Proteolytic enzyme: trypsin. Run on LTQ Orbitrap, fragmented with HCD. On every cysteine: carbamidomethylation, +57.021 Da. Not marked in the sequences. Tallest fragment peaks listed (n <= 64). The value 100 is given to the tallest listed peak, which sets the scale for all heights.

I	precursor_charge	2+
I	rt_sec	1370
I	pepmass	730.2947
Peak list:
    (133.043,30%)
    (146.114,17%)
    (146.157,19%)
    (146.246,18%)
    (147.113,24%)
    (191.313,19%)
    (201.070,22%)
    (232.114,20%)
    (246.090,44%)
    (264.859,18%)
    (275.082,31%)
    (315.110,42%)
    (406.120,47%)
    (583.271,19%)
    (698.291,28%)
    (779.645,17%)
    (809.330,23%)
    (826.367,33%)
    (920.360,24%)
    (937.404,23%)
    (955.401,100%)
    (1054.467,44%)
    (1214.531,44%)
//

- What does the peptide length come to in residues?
  The peptide is 12 residues long.

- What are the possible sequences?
  1) MNCVEQDDGTYK (0.99)

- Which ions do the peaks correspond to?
  y1 147.11, y5 583.27, y6 698.29, y8 955.40, y9 1054.47, b2 246.09, b3 406.12, y7-NH3 809.33, int NC 275.08, C(cam) immonium 133.04

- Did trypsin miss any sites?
  It has none.

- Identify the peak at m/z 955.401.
  The annotation at m/z 955.401 is y8, which stands for the last 8 residues (EQDDGTYK), charge 1+.